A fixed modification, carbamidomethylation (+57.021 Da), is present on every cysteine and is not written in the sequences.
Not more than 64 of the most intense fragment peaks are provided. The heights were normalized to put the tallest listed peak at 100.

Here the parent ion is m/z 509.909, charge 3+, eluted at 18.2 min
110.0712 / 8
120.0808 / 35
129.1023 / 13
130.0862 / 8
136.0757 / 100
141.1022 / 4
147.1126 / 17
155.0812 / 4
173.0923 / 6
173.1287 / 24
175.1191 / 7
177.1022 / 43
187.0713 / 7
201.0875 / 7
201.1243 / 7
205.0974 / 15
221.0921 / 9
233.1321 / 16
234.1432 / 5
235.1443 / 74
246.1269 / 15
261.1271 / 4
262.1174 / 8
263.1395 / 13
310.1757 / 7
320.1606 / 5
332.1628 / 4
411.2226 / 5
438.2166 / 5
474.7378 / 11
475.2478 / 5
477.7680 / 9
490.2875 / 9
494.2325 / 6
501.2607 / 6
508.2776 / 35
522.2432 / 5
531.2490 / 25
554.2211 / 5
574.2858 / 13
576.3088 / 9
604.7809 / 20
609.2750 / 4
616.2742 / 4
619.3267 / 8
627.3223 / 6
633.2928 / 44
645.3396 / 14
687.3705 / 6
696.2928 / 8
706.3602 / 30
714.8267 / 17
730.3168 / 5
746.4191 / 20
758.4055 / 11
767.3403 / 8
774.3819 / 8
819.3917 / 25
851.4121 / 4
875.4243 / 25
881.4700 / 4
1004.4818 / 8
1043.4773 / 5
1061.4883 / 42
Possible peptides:
1) VYGFGETEHPTYK: 0.99
Formula: C71H98N16O22 | Monoisotopic mass: 1526.7042 Da | Bond coverage: 11 of 12 | Precursor neutral mass: 1526.705 Da
Matched peaks: Imm-H 110.0712; Imm-F 120.0808; y(1)-H2O 129.1023; y(1)-NH3 130.0862; Imm-Y 136.0757; y(1) 147.1126; int GF-CO 177.1022; int GE 187.0713; int GF 205.0974; int YG 221.0921; a(2) 235.1443; y(4)-NH3^2 246.1269; int GFG 262.1174; b(2) 263.1395; y(2) 310.1757; b(3) 320.1606; y(3) 411.2226; y(7)^2 438.2166; y(4) 508.2776; y(9)-H2O^2 522.2432; y(9)^2 531.2490; y(10)^2 604.7809; y(5)-H2O 627.3223; y(11)^2 633.2928; y(5) 645.3396; y(12)^2 714.8267; y(6) 774.3819; y(7) 875.4243; y(9)-H2O 1043.4773; y(9) 1061.4883

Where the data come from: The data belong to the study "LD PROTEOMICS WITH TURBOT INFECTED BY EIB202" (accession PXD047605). The sample was prepared from Scophthalmus maximus. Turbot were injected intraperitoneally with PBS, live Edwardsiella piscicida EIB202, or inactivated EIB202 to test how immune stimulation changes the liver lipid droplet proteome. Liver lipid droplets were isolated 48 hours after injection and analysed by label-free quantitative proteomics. Sample conditions: material: liver lipid droplets; time: 48 hours post-injection; treatment: PBS injection (control). The proteins were cleaved with trypsin. Which instrument and fragmentation? Q Exactive HF and HCD.